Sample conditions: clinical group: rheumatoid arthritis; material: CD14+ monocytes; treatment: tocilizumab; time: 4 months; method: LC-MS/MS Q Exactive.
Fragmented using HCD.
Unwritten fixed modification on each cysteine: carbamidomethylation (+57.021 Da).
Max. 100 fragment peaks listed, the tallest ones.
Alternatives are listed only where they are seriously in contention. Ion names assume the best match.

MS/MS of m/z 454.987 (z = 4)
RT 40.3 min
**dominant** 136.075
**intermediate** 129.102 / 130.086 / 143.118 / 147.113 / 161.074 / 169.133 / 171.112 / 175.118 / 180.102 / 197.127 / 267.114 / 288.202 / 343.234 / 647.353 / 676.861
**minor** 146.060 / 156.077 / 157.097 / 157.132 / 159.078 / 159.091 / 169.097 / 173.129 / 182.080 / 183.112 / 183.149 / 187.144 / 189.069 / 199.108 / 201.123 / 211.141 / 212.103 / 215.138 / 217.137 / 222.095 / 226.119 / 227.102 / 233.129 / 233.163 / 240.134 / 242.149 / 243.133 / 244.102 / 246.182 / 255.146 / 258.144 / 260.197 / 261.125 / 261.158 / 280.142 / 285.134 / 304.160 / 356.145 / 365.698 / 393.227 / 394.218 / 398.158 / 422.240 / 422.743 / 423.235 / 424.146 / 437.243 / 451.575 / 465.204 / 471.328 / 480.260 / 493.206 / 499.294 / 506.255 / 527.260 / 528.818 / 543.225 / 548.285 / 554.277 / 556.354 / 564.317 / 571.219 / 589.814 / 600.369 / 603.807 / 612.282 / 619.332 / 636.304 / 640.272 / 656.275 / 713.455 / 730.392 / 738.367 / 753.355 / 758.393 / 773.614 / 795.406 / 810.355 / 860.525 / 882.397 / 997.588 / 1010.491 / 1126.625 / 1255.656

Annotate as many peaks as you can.
129.102 (y1-H2O), 130.086 (y1-NH3), 136.075 (immonium Y), 143.118 (a2), 147.113 (y1), 171.112 (b2), 246.182 (y2), 343.234 (y3), 356.145 (PEE internal), 451.575 (y11^3+), 471.328 (y4), 493.206 (PEEH internal), 499.294 (y8^2+), 527.260 (EHFI internal), 600.369 (y5), 619.332 (y10-H2O^2+), 640.272 (PEEHF internal), 676.861 (y11^2+), 713.455 (y6), 753.355 (PEEHFI internal), 758.393 (y12^2+), 860.525 (y7), 997.588 (y8), 1126.625 (y9), 1255.656 (y10)

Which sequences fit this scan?
LGMYPEEHFIEKPVK
Confidence: very high, 99%

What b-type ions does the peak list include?
b2.

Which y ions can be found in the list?
y1, y2, y3, y4, y5, y6, y7, y8, y9, y10, y11 and y12.

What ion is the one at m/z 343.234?
The peak at m/z 343.234 is y3: the last 3 residues (PVK), charge 1+.